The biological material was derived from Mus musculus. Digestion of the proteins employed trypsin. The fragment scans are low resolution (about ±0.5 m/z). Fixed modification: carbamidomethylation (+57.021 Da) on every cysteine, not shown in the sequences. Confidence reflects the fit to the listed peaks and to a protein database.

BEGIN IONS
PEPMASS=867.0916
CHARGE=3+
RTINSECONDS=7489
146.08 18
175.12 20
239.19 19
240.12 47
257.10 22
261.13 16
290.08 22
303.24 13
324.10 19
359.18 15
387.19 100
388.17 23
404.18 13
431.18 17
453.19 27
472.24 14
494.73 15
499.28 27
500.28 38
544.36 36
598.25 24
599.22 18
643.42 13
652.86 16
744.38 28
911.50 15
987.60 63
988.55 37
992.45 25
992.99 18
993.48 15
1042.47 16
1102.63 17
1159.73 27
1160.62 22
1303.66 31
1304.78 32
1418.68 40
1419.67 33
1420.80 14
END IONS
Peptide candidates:
1) QQFLVYCEIDGSGN(deam)GWTVLQKR (high)
Mass error: -0.3 ppm; Share of listed intensity explained: 77%; Bonds covered: 15 of 21; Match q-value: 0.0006; Organism: Mus musculus; Stretches of unproven order: Y6-I9, G11-S12, G15-W16
Annotation: 387.19 -> b3-NH3 | 987.60 -> y8 | 240.12 -> b2-NH3 | 1418.68 -> y13 | 500.28 -> b4-NH3 | 988.55 -> y8 M+1 | 544.36 -> y4 | 1419.67 -> y13 M+1 | 1304.78 -> y12 M+1 | 1303.66 -> y12 | 744.38 -> y6 | 499.28 -> b4-H2O | 1159.73 -> y10 | 992.45 -> y17^2 | 598.25 -> b5-H2O | 388.17 -> b3-NH3 M+1 | 1160.62 -> y10 M+1 | 257.10 -> b2 | 175.12 -> y1 | 239.19 -> b2-H2O | 1102.63 -> y9 | 431.18 -> y3 | 1042.47 -> y18^2 | 643.42 -> y5 | 303.24 -> y2 | 404.18 -> b3